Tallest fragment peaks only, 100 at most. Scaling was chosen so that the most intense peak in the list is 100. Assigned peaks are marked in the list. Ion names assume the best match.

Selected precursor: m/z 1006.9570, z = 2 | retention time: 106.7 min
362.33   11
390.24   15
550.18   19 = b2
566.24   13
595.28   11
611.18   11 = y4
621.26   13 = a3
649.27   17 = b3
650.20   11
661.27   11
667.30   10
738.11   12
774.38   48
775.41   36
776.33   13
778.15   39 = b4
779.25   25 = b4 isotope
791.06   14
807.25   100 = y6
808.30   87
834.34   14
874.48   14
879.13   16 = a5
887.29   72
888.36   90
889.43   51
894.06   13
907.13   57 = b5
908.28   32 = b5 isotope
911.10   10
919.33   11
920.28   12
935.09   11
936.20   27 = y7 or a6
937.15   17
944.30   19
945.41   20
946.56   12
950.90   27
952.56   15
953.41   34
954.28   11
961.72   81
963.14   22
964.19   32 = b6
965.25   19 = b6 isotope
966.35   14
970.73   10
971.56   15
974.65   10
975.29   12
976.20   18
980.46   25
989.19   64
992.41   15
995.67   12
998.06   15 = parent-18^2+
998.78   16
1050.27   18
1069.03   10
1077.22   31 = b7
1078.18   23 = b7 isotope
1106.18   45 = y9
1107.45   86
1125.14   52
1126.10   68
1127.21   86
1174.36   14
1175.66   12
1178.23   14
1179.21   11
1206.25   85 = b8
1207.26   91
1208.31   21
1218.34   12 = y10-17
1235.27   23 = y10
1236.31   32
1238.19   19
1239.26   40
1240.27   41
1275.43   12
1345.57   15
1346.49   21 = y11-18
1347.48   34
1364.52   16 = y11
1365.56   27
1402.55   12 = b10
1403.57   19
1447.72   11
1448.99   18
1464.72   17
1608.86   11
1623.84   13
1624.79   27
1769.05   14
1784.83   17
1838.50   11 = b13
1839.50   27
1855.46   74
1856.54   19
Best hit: (tmt)-C(cam)C(cam)VEEGLEPVC(cam)FER
Confidence in the match: very high, 99%
Alternative assignments: none
Modifications: a TMT 6/10/11-plex tag on the N-terminus, carbamidomethylation on C1, carbamidomethylation on C2 and carbamidomethylation on C11; Chemical formula: C81[13C]4H134N21[15N]O28S3; Monoisotopic mass: 2011.9005 Da; Error: -0.5 ppm; Explained intensity: 26%; Bonds covered: 9 of 13; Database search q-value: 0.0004; From protein: Flavin-containing monooxygenase 5 (FMO5, P49326); Measured neutral mass: 2011.899 Da; Residues whose order the peaks leave open: C1-C2, P9-V10, C11-E13

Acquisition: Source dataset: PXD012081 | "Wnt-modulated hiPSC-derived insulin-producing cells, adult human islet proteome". The biological material was derived from Homo sapiens. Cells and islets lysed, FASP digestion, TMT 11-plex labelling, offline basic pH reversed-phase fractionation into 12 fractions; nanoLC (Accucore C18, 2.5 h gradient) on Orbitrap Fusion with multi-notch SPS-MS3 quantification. The sample: run type: fraction series; material: hiPSC-derived pancreatic endocrine cells and adult pancreatic islets (mixed in TMT pool); extract: basic pH reversed-phase peptide fraction. For digestion, trypsin was used. The fragmentation method was CID, and the measurements were made on Orbitrap Fusion. MS2 resolution: low (0.5 m/z tolerance).